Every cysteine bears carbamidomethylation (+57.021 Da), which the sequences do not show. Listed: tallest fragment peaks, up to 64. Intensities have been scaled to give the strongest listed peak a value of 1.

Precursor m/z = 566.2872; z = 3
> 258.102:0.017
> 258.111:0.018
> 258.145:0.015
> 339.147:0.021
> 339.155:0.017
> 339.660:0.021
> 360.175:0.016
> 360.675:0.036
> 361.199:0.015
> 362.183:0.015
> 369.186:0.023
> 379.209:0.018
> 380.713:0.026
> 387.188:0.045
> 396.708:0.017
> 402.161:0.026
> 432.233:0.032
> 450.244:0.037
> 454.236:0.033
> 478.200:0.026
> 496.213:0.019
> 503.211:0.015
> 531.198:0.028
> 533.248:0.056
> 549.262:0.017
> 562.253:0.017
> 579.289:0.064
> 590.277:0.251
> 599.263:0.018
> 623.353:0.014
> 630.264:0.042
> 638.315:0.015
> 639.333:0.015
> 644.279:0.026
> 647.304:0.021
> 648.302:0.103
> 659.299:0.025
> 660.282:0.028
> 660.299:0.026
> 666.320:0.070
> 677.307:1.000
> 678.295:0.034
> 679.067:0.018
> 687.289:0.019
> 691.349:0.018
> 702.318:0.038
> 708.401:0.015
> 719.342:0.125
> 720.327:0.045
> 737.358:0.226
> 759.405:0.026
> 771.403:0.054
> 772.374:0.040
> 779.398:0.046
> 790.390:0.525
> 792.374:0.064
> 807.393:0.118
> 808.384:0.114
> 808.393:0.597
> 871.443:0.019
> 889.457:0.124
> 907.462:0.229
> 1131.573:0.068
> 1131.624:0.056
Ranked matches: {"QLHAESAAVLSGEQEK": "99%"}
PTMs: none
Precursor mass error: -1.8 ppm
Matched intensity: 78%
Cleavages seen: 10 of 15
Peak labels: 258.145 y2-H2O, 339.155 y6++, 360.175 b7-H2O++, 361.199 b3-H2O, 362.183 b3-NH3, 369.186 b7++, 379.209 b3, 387.188 y3-NH3, 402.161 int(SGEQ), 432.233 b4-H2O, 450.244 b4, 454.236 b9++, 533.248 y4, 562.253 b5-NH3, 579.289 b5, 590.277 y5, 638.315 b13-H2O++, 648.302 b6-H2O, 659.299 y6-H2O, 660.282 y6-NH3, 666.320 b6, 677.307 y6, 719.342 b7-H2O, 720.327 b7-NH3, 737.358 b7, 772.374 y7-H2O, 790.390 y7, 808.393 b8, 871.443 y8-H2O, 889.457 y8, 907.462 b9

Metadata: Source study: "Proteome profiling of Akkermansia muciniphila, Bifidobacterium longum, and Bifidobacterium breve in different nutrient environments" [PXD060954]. Material from Akkermansia muciniphila ATCC BAA-835 was analysed. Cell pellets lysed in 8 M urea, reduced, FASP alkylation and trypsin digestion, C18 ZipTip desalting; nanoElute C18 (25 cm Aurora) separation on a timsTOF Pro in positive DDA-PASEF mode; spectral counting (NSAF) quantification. The proteins had been digested by trypsin. Instrument = timsTOF Pro.